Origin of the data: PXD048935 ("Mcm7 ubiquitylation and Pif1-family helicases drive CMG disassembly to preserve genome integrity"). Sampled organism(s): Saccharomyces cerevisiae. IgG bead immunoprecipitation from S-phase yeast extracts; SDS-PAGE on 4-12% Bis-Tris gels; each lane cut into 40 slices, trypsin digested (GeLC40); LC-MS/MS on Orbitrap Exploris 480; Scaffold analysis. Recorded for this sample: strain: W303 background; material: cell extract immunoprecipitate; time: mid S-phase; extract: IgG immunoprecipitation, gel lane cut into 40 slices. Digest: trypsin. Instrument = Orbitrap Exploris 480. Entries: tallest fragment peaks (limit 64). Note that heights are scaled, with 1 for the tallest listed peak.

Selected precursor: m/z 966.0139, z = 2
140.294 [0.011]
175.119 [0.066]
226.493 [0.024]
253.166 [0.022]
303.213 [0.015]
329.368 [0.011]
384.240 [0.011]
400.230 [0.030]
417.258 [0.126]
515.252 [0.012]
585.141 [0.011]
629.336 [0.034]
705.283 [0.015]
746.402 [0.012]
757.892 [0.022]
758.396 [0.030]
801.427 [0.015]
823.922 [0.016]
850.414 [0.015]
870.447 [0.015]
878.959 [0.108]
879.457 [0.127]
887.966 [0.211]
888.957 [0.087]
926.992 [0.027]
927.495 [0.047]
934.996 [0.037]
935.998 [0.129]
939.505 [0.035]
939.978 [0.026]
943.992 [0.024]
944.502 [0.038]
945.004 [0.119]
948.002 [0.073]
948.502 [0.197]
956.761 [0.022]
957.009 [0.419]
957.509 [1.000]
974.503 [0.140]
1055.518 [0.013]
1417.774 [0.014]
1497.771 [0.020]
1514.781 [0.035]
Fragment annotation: 175.119 [y1+ +R] | 303.213 [y2+ +K] | 417.258 [y3+ +N] | 629.336 [y5+ +PD] | 957.509 [y8+ +TAR] | 384.240 [b3+ +IRN] | 746.402 [b6+ +AYQ] | 974.503 [b8+ +LD] | 1514.781 [b13+] | 757.892 [b13++] | 878.959 [b15++ +NK] | 400.230 [y3-NH3+] | 515.252 [y4-NH3+] | 939.505 [y8-H2O+] | 1055.518 [y9-NH3+] | 253.166 [b2-NH3+] | 1497.771 [b13-NH3+] | 870.447 [b15-NH3++] | 957.009 [parent-H2O++] | 758.396 [b13++ 13C] | 879.457 [b15++ 13C]
Peptide call: IRNAYQLDTARPDNKR (90%)
Mods: none
Formula: C81H135N29O26
Precursor error: -0.0 ppm
Intensity explained: 66%
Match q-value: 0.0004
Protein: Protein DIA2 (DIA2, Q08496)
Protein's organism: Saccharomyces cerevisiae
Residues the ladder does not order: I1-N3, A4-Q6, L7-D8, T9-R11, P12-D13